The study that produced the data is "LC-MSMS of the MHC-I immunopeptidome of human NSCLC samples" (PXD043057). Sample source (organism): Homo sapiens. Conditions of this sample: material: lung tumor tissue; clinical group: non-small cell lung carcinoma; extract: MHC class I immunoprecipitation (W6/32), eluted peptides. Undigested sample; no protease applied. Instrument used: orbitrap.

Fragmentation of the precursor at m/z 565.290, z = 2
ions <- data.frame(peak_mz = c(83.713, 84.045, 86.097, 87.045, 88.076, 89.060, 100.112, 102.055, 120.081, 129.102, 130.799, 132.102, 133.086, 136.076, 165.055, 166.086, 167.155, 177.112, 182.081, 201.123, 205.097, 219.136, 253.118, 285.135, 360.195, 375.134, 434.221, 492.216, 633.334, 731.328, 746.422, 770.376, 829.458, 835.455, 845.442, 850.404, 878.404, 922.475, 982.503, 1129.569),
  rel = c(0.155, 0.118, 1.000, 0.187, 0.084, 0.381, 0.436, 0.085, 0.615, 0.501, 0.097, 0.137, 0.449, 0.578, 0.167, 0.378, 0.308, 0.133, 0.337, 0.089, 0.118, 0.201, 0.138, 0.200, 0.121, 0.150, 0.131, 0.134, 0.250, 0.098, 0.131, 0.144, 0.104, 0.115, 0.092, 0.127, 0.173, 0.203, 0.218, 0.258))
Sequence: FHDKIEPML 0.99
Chemical formula: C52H80N12O14S
Backbone bonds with an ion: 5 of 8
Protein's organism: Homo sapiens
Order not shown by the fragments: D3-E6
Assignments: {"imm. E-H2O": 84.045, "imm. L/I": 86.097, "imm. E": 102.055, "imm. F": 120.081, "y1": 132.102, "b2": 285.135, "y3": 360.195, "b7++": 434.221, "b6": 770.376, "y7": 845.442, "b7-NH3": 850.404, "y8": 982.503, "parent": 1129.569}